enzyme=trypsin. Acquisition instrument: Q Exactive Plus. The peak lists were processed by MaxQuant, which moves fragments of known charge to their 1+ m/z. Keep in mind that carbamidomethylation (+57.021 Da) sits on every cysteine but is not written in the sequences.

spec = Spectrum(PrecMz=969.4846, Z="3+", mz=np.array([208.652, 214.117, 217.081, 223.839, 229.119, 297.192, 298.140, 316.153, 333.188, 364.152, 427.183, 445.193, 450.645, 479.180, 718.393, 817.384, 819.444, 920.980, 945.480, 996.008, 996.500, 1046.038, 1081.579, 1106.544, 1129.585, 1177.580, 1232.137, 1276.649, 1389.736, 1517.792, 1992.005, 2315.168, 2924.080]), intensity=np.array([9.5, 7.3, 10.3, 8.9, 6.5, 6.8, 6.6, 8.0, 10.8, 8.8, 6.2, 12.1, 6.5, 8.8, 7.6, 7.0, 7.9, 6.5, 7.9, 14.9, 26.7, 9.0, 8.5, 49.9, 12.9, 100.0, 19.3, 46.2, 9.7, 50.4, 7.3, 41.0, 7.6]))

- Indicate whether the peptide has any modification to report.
  No, none to report.

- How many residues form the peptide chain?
  Length: 29 residues.

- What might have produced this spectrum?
  LDSEFGPAVTTGDVGALVASAETQEKGTR [near certain]

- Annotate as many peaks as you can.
  y3 (333.188), y6 (718.393), y10 (1106.544), y11 (1177.580), y12 (1276.649), y13 (1389.736), y15 (1517.792), y19(2+) (945.480), y20(2+) (996.008), y23(2+) (1129.585), y24 (2315.168), b2 (229.119), b3 (316.153), b4 (445.193), b3-H2O (298.140), b4-H2O (427.183), internal SE (217.081), internal SEF (364.152), internal DSEF (479.180)